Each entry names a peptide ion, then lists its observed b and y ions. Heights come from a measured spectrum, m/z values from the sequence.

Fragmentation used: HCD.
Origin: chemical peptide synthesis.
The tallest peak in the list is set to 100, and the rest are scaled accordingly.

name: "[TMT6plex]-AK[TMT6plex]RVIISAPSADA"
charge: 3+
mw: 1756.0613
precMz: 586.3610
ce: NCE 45
mass: [205.082,276.119,301.207,329.736,407.787,457.321,460.204,513.863,570.405,613.921,649.440,697.966,741.482,834.514,1026.719,1226.835]
rel: [40,2,3,1,17,12,3,27,26,100,54,10,12,2,3,3]
label: ["y2","y3","b1","b2^2","b3^2","b4^2","y5","b5^2","b6^2","b7^2","b8^2","b9^2","b10^2","b12^2","b5","b7"]

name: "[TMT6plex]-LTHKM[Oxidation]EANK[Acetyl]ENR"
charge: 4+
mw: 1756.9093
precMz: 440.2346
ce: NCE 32
mass: [175.119,289.162,294.659,352.862,355.232,390.876,418.204,444.302,447.578,493.271,528.789,581.361,585.811,588.310,702.353,709.456]
rel: [25,100,21,7,14,5,95,16,12,16,36,19,59,39,6,7]
label: ["y1","y2","y4^2","b7^3","b4^2","b8^3","y3","b2","b9^3","b6^2","b7^2","b3","b8^2","y4","y5","b4"]

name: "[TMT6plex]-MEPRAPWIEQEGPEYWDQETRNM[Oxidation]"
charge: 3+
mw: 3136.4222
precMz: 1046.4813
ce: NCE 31
mass: [166.053,280.096,361.211,372.207,407.726,436.197,490.253,537.245,548.230,549.292,605.834,666.288,670.355,734.384,742.809,771.320,794.346,798.906,814.444,827.416,875.943,909.373,940.464,1021.996,1095.452,1097.576,1115.035,1172.549,1210.660,1236.578,1258.516,1301.099,1324.595,1339.703,1484.611,1541.633]
rel: [5,7,16,18,7,7,87,28,2,12,20,8,62,37,11,4,53,100,4,47,4,17,54,32,18,5,10,48,4,5,8,8,11,4,3,4]
label: ["y1","y2","b1","b4^2","b5^2","y3","b2","y4","y8^2","b7^2","b8^2","y5","b9^2","b10^2","y11^2","y12^2","y6","b11^2","b5","b12^2","b13^2","y7","b14^2","b15^2","y8","b7","b16^2","b17^2","b8","b18^2","y9","b19^2","y21^2","b9","y11","y12"]

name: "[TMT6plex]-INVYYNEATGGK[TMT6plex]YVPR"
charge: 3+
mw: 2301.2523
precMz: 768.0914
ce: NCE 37
mass: [175.119,186.124,272.172,343.254,371.240,457.297,503.306,534.303,553.830,556.366,589.348,653.869,710.891,719.429,792.423,873.954,882.492,884.985,923.488,966.517,980.510,996.535,1005.604,1064.578,1106.652,1125.578,1177.689,1306.732,1420.775,1583.838]
rel: [52,28,61,100,17,86,13,17,14,92,41,6,12,100,22,23,40,14,10,13,34,28,30,23,32,19,29,22,23,15]
label: ["y1","y3^2","y2","b1","y3","b2","y7^2","y4","y8^2","b3","y9^2","y10^2","y11^2","b4","y12^2","y13^2","b5","b12^2","y14^2","b13^2","y15^2","b6","y7","b15^2","y8","b7","y9","y10","y11","y12"]

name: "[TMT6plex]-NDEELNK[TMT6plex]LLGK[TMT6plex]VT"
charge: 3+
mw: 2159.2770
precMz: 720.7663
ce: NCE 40
mass: [219.134,344.213,459.240,576.392,588.283,608.923,633.413,651.359,665.945,707.901,717.325,722.487,746.497,764.443,787.008,792.953,830.409,851.529,859.581,909.043,971.582,1216.839,1301.710,1330.882,1414.794,1527.878]
rel: [1,35,100,13,30,11,66,59,9,40,48,11,46,20,7,14,17,16,25,6,5,2,2,2,2,2]
label: ["y2","b1","b2","y3","b3","y7^2","y4","b7^2","y8^2","b8^2","b4","y9^2","y5","b9^2","y10^2","b10^2","b5","y11^2","y6","y12^2","b11^2","y7","b7","y8","b8","b9"]

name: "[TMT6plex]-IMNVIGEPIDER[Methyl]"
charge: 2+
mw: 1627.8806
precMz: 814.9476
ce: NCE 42
mass: [189.135,318.177,343.254,433.204,474.295,588.338,643.341,687.406,800.490,829.405,857.512,942.489,986.554,1155.600]
rel: [47,100,34,2,14,30,12,18,4,2,4,2,4,1]
label: ["y1","y2","b1","y3","b2","b3","y5","b4","b5","y7","b6","y8","b7","y10"]

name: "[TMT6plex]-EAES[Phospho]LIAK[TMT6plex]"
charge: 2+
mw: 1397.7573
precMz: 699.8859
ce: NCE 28
mass: [359.213,376.276,430.250,447.313,559.292,560.397,673.481,840.479,952.459,1023.496,1040.559]
rel: [45,100,21,75,47,35,38,14,19,9,9]
label: ["b1","y1","b2","y2","b3","y3","y4","y5","b6","b7","y7"]

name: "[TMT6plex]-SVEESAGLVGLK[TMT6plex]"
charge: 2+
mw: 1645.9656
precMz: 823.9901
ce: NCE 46
mass: [317.202,376.276,416.271,489.360,545.313,546.381,645.450,674.356,758.534,761.388,815.555,832.425,886.592,889.446,973.624,1002.531,1101.599]
rel: [100,49,41,11,60,28,11,50,4,39,4,23,2,55,1,10,2]
label: ["b1","y1","b2","y2","b3","y3","y4","b4","y5","b5","y6","b6","y7","b7","y8","b8","b9"]

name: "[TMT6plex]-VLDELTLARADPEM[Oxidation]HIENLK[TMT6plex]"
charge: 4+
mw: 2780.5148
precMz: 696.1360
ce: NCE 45
mass: [329.239,376.276,442.323,489.360,491.798,557.350,603.403,620.877,656.395,686.392,713.909,732.445,762.435,799.476,818.435,826.956,845.529,900.524,982.588,1013.608,1084.645,1426.810]
rel: [18,36,7,17,2,30,24,6,3,25,100,44,5,12,2,47,14,12,2,3,3,2]
label: ["b1","y1","b2","y2","y6^2","b3","y3","b9^2","b10^2","b4","b11^2","y4","b12^2","b5","y19^3","b13^2","y5","b6","y6","b7","b8","b11"]

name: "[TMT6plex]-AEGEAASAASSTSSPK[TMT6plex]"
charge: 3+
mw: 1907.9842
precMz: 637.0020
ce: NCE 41
mass: [237.168,301.207,376.276,430.250,473.328,487.271,560.361,616.314,647.393,687.351,748.440,758.388,835.472,845.420,916.457,922.504,987.494,1074.526]
rel: [11,3,32,6,100,5,24,47,29,52,12,35,8,23,17,7,8,2]
label: ["y2^2","b1","y1","b2","y2","b3","y3","b4","y4","b5","y5","b6","y6","b7","b8","y7","b9","b10"]

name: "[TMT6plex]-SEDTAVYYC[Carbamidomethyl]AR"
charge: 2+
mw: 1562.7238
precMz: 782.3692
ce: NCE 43
mass: [175.119,246.156,317.202,406.187,446.245,561.272,569.250,662.319,732.313,733.357,832.425,902.419,995.488,1003.467,1118.494,1389.619]
rel: [64,15,18,8,16,64,11,44,12,100,62,13,19,41,5,6]
label: ["y1","y2","b1","y3","b2","b3","y4","b4","y5","b5","b6","y7","b7","y8","y9","b10"]

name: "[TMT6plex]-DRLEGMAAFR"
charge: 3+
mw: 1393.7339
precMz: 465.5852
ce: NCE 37
mass: [175.119,251.153,322.187,345.197,372.216,393.224,400.727,464.262,466.247,501.766,525.779,537.284,595.302,610.818,652.324,781.366,894.450,931.487,1002.524,1073.561]
rel: [100,29,12,16,16,31,7,64,81,77,22,65,19,15,55,26,18,7,13,9]
label: ["y1","b2^2","y2","b1","b4^2","y3","b5^2","y4","b6^2","b7^2","y9^2","b8^2","y5","b9^2","y6","y7","y8","b6","b7","b8"]

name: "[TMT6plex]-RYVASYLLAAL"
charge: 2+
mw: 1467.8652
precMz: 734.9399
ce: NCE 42
mass: [132.102,203.139,386.271,403.740,485.271,541.813,598.355,633.874,648.403,719.440,806.472,969.536,1082.620,1083.609,1195.704]
rel: [23,19,8,40,94,100,30,5,4,4,26,67,39,25,5]
label: ["y1","y2","b1","b5^2","b6^2","b7^2","b8^2","b9^2","b3","b4","b5","b6","b7","y10","b8"]